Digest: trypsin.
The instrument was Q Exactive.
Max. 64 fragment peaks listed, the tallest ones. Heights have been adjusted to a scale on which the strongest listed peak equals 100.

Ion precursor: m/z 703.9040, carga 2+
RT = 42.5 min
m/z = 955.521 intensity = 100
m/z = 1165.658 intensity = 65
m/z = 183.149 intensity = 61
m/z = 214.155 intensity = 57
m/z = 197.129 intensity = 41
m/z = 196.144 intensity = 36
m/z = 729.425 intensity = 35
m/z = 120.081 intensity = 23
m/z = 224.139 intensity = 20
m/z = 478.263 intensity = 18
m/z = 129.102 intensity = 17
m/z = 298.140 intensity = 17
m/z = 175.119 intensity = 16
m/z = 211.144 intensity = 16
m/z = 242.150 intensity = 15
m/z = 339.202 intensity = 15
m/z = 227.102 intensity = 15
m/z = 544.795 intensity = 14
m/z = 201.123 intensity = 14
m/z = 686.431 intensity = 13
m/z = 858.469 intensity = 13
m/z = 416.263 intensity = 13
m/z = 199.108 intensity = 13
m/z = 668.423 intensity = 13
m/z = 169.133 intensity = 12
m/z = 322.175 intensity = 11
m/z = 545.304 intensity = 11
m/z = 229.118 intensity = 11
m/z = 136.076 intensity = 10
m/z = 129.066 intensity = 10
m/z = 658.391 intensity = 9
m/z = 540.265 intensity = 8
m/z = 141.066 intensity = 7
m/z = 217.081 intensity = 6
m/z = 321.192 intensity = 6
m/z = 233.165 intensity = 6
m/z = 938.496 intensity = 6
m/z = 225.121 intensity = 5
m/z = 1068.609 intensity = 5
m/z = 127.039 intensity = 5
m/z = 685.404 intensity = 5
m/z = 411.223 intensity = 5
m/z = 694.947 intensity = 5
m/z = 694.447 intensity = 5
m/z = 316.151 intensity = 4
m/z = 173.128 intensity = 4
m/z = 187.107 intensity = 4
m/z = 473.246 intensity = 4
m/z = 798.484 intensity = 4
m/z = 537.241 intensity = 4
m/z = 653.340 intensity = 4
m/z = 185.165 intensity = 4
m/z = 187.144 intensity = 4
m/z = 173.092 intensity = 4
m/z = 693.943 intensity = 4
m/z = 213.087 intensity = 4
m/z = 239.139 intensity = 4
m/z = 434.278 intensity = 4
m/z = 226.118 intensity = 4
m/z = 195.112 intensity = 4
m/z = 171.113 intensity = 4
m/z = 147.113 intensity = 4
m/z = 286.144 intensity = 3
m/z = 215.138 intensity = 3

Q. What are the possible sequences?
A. QLPIPEALELQR 0.99

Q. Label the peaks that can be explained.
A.
175.119 → y1
416.263 → y3
545.304 → y4
658.391 → y5
729.425 → y6
858.469 → y7
955.521 → y8
478.263 → y8^2+
1068.609 → y9
1165.658 → y10
242.150 → b2
339.202 → b3
938.496 → y8-NH3
224.139 → b2-H2O
225.121 → b2-NH3
321.192 → b3-H2O
322.175 → b3-NH3
434.278 → b4-H2O
214.155 → a2
183.149 → int(LP-CO)
199.108 → int(PE-CO)
211.144 → int(LP)
227.102 → int(PE)
298.140 → int(PEA)
411.223 → int(IPEA)
540.265 → int(PEALE)

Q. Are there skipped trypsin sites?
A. No site was missed.

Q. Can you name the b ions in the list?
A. b2 and b3.